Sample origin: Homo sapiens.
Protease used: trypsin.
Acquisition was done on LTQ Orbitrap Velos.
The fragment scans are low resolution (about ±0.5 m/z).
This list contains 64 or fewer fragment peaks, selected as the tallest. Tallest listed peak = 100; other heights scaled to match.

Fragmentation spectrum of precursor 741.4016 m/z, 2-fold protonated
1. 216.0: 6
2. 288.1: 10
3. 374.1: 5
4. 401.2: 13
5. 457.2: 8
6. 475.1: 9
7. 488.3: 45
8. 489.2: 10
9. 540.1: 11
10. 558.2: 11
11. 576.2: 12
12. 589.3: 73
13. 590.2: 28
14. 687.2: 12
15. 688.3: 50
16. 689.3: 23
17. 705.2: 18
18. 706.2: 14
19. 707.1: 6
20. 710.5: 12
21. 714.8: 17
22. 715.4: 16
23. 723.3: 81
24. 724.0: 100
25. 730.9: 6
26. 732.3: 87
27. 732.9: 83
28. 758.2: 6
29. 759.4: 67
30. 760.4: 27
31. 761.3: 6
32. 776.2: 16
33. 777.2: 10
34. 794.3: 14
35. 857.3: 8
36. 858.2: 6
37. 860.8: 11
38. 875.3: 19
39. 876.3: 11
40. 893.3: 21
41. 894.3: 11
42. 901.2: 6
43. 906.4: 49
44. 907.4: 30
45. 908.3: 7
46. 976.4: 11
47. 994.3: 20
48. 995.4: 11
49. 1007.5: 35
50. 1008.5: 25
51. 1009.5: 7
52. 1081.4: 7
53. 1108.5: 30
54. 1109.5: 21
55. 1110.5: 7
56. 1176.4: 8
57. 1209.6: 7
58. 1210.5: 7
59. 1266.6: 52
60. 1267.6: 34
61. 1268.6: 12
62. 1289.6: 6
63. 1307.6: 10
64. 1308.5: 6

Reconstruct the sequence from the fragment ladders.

Given a precursor m/z of 741.4016 and a charge of 2+, the neutral mass equals 1480.789 Da.

y ladder, read from the C-terminal end, beginning with water plus a proton (19.018):
y2 288.1: +269.1 = a mass that would fit L/I + R
y3 401.2: +113.1 = L/I
y4 488.3: +87.1 = S
y5 589.3: +101.0 = T
y6 688.3: +99.0 = V
y7 759.4: +71.1 = A
y8 906.4: +147.0 = F
y9 1007.5: +101.1 = T
y10 1108.5: +101.0 = T
y11 1209.6: +101.1 = T
y12 1266.6: +57.0 = G
The whole peptide (MH+) lies 215.2 above the last y ion, matching a mass that would fit K/Q + S, or N + T

The b-ion series, read from the N-terminus, with a start of 1.007 (one proton):
b2 216.0: +215.0 = a mass that would fit K/Q + S, or N + T
b4 374.1: +158.1 = a mass that would fit A + S, or G + T
b5 475.1: +101.0 = T
b6 576.2: +101.1 = T
b7 723.3: +147.1 = F
b8 794.3: +71.0 = A
b9 893.3: +99.0 = V
b10 994.3: +101.0 = T
b11 1081.4: +87.1 = S
b13 1307.6: +226.2 = a mass that would fit E + P, or L/I + L/I
From: last b ion; to: whole peptide (MH+ - H2O); difference: 156.2 = R

Across the two ladders, b 1307.6 to the complement of y 288.1: 112.9 = L/I

These steps get as far as [gap 215.0]GTTTFAVTSLLR, leaving the gaps open. Mass does not tell L from I, so L stands for either.

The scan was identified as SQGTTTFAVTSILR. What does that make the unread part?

SQ accounts for the 215.0 gap (calc. 215.091).
Peptide mass: 1480.789 Da (calculated).

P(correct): 0.99
What each peak is:
  216.0 b2+
  288.1 y2+
  374.1 b4+
  401.2 y3+
  457.2 b5-H2O+
  475.1 b5+
  488.3 y4+
  489.2 y4+ M+1
  558.2 b6-H2O+
  576.2 b6+
  589.3 y5+
  590.2 y5+ M+1
  688.3 y6+
  689.3 y6+ M+1
  705.2 b7-H2O+
  723.3 b7+
  732.3 prec-H2O++
  759.4 y7+
  760.4 y7+ M+1
  776.2 b8-H2O+
  777.2 b8-H2O+ M+1
  794.3 b8+
  875.3 b9-H2O+
  893.3 b9+
  894.3 b9+ M+1
  906.4 y8+
  907.4 y8+ M+1
  976.4 b10-H2O+
  994.3 b10+
  995.4 b10+ M+1
  1007.5 y9+
  1008.5 y9+ M+1
  1081.4 b11+
  1108.5 y10+
  1109.5 y10+ M+1
  1176.4 b12-H2O+
  1209.6 y11+
  1266.6 y12+
  1267.6 y12+ M+1
  1289.6 b13-H2O+
  1307.6 b13+
  1308.5 b13+ M+1